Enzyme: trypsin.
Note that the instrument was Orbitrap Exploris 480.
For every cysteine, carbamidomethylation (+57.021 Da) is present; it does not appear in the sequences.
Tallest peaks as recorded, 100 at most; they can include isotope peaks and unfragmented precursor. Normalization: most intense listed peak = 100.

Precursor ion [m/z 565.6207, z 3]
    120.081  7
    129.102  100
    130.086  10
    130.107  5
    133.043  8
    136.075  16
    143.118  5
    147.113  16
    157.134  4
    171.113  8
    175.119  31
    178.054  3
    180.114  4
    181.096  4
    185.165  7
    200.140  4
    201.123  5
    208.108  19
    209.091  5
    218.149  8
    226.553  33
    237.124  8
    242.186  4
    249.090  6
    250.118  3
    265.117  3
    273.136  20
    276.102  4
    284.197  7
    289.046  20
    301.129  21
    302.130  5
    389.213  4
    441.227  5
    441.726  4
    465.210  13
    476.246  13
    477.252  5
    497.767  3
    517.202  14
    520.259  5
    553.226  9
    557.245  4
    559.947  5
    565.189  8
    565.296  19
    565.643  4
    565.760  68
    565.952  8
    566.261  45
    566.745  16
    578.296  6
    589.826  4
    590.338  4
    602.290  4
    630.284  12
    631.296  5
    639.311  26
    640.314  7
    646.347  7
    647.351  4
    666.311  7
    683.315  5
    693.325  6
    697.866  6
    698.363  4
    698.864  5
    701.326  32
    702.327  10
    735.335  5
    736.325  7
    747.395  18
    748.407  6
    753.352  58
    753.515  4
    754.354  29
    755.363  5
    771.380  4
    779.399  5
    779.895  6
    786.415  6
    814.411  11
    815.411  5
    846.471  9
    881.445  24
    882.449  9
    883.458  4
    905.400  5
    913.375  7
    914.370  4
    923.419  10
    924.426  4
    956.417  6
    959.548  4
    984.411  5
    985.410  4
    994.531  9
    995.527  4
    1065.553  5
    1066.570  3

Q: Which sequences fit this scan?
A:
#1 HYTDLALKNYSVDR	0.99

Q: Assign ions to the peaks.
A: 175.12 (y1+); 389.21 (y3+); 476.25 (y4+); 639.31 (y5+); 753.35 (y6+); 881.45 (y7+); 441.23 (y7++); 994.53 (y8+); 497.77 (y8++); 589.83 (y10++); 697.87 (y12++); 779.40 (y13++); 301.13 (b2+); 517.20 (b4+); 630.28 (b5+); 701.33 (b6+); 814.41 (b7+); 735.34 (y6-H2O+); 736.33 (y6-NH3+); 683.32 (b6-H2O+); 520.26 (b9-NH3++); 273.14 (a2+); 602.29 (a5+); 786.42 (a7+); 559.95 (precursor-NH3+++); 237.12 (int(YT-CO)); 242.19 (int(LK)); 265.12 (int(YT)); 136.08 (immonium Y); 302.13 (b2+ isotope); 441.73 (y7++ isotope); 477.25 (y4+ isotope); 640.31 (y5+ isotope); 698.36 (y12++ isotope); 698.86 (y12++ 2nd isotope); 702.33 (b6+ isotope); 754.35 (y6+ isotope); 755.36 (y6+ 2nd isotope); 779.90 (y13++ isotope); 815.41 (b7+ isotope); 882.45 (y7+ isotope); 883.46 (y7+ 2nd isotope); 995.53 (y8+ isotope)